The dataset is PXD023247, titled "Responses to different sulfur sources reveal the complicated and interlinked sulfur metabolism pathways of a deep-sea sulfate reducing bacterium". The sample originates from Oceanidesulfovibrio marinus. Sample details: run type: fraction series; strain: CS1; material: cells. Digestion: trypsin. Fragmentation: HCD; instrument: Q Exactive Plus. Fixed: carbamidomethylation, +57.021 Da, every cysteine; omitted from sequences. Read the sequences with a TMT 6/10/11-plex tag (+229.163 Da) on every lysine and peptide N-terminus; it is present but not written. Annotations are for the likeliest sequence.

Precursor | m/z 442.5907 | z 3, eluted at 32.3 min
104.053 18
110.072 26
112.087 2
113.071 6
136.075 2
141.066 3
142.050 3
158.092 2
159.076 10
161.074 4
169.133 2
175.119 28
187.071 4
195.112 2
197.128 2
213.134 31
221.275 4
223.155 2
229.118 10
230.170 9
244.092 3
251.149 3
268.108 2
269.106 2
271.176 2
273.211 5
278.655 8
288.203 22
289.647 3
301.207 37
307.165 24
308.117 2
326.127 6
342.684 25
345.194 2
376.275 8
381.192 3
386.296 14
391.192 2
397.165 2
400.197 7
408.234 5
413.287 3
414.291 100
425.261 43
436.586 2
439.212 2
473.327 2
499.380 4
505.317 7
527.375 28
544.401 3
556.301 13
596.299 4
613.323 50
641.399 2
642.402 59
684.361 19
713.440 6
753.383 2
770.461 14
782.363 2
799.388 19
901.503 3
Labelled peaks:
| m/z | ion |
|---|---|
| 104.053 | M immonium |
| 110.072 | H immonium |
| 112.087 | R-NH3 immonium |
| 158.092 | y1-NH3 |
| 159.076 | internal N[Deamidated]A-CO |
| 175.119 | y1 |
| 187.071 | internal N[Deamidated]A |
| 213.134 | y3^2 |
| 223.155 | internal HL-CO |
| 229.118 | internal LN[Deamidated] |
| 230.170 | cleaved tag |
| 244.092 | internal N[Deamidated]AG |
| 251.149 | internal HL |
| 269.106 | internal MH |
| 271.176 | y2-NH3 |
| 273.211 | a1 |
| 278.655 | y4^2 |
| 288.203 | y2 |
| 301.207 | b1 |
| 307.165 | y5^2 |
| 326.127 | internal GMH |
| 342.684 | y6^2 |
| 386.296 | a2 |
| 397.165 | internal AGMH |
| 400.197 | y7^2 |
| 408.234 | y3-NH3 |
| 414.291 | b2 |
| 425.261 | y3 |
| 436.586 | precursor-H2O^3 |
| 439.212 | internal GMHL |
| 499.380 | a3 |
| 527.375 | b3 |
| 556.301 | y4 |
| 596.299 | y5-NH3 |
| 613.323 | y5 |
| 642.402 | b4 |
| 684.361 | y6 |
| 713.440 | b5 |
| 770.461 | b6 |
| 782.363 | y7-NH3 |
| 799.388 | y7 |
| 901.503 | b7 |
Plausible peptides:
1) ALLN[Deamidated]AGMHLR	high, 99%
Error: +1.1 ppm | Matched intensity: 91% | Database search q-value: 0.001 | Source protein: Anti-sigma factor antagonist (DQK91_04905, A0A6P1ZNU3) | Protein positions: 62-71 | Residues whose order the peaks leave open: none